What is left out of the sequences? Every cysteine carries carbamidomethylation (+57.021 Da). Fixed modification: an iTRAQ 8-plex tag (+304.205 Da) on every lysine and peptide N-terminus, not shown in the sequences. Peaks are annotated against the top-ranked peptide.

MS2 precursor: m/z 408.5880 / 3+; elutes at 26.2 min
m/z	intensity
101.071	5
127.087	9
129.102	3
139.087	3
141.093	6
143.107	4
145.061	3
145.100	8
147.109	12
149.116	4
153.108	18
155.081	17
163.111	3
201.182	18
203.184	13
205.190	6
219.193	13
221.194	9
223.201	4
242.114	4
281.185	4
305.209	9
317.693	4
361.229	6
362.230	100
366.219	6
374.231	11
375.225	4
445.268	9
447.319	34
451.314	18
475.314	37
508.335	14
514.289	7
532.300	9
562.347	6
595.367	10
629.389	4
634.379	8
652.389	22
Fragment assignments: y1 +K at 451.314 | y2 +G at 508.335 | y3 +S at 595.367 | y4 +G at 652.389 | y5++ +P at 375.225 | b1 +G at 362.230 | b2 +L at 475.314 | b4 +PG at 629.389 | y4-H2O at 634.379 | y4-H2O++ at 317.693 | y5-H2O++ at 366.219 | a2 at 447.319 | internal PG-CO at 127.087 | internal GS at 145.061 | internal PG at 155.081 | internal PGS at 242.114 | cleaved tag at 305.209
Assignment: GLPGSGK - 0.95
Formula: C40[13C]14H94N14[15N]2O15
Precursor error: -6.0 ppm
Intensity explained: 62%
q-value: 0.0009
Neutral mass: 1222.742 Da

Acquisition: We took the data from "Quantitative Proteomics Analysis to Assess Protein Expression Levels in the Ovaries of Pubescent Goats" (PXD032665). The material is from Capra hircus. The sample: strain: Anhui white goat; material: ovary; itraq mix: prepubertal and pubertal ovaries. Enzyme: trypsin. Tandem mass spectra were obtained on Q Exactive HF.